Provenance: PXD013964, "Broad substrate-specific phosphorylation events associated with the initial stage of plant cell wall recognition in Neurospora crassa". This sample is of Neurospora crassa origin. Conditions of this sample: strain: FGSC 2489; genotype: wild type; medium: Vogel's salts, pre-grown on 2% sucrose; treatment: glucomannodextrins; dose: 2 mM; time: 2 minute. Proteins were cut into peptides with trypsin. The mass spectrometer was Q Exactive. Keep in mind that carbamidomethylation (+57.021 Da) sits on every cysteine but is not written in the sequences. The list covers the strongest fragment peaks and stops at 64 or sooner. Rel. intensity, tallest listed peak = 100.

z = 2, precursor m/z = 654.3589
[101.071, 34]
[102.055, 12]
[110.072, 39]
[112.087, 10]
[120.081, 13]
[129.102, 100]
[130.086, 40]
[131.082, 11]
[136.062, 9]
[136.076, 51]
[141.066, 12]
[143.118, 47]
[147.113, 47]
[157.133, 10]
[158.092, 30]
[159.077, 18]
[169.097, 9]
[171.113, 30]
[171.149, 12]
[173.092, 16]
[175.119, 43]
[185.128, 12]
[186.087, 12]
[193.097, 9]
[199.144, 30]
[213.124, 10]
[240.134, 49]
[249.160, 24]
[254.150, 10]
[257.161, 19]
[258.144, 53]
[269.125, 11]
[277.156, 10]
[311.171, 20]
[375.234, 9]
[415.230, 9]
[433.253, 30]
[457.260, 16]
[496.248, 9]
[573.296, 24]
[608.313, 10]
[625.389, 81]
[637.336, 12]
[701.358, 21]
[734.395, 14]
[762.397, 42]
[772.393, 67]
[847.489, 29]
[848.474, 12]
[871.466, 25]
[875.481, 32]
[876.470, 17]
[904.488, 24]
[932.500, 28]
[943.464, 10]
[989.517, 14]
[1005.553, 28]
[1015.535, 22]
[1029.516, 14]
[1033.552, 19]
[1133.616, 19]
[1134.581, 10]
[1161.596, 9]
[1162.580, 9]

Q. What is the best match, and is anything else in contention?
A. YLRPTMIGTQK
Assignment confidence: 99%

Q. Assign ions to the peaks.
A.
mz,ion
101.071,imm(Q)
112.087,imm(R-NH3)
129.102,y1-H2O
130.086,y1-NH3
136.076,imm(Y)
147.113,y1
249.160,a2
257.161,y2-H2O
258.144,y2-NH3
277.156,b2
415.230,y4-H2O
433.253,b3
762.397,b6
847.489,a7
875.481,b7
932.500,b8
1005.553,a9
1015.535,b9-H2O
1033.552,b9
1133.616,a10
1161.596,b10

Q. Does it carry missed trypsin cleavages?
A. Missed sites: 0.

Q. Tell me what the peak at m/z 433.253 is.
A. m/z 433.253: b3, the first 3 residues (YLR), charge 1+.

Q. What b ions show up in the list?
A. b2, b3, b6, b7, b8, b9 and b10.

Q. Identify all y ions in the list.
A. y1.